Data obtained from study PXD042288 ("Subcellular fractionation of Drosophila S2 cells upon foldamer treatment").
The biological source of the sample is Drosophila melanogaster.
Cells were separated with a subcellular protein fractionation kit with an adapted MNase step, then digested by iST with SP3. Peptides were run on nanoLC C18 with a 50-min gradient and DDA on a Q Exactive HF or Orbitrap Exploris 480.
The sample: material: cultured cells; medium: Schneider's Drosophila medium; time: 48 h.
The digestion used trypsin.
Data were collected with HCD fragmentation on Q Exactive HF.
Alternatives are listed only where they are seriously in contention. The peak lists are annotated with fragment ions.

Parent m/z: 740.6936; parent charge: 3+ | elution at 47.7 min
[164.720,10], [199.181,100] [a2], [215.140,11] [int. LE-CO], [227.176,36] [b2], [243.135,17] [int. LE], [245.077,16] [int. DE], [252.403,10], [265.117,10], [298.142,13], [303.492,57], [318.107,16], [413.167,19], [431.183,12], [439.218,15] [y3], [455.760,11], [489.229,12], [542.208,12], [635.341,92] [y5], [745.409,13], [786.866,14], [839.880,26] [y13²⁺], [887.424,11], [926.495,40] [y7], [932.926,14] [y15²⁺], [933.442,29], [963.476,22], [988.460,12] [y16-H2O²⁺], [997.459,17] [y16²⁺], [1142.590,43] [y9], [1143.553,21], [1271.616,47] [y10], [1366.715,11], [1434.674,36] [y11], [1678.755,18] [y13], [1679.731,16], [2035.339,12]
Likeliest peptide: ILESVDEYETDYKPVYEK - very high
PTMs: none | Formula: C101H150N20O36 | Precursor error: +3.1 ppm | Bonds covered: 9 of 17 | Measured neutral mass: 2219.059 Da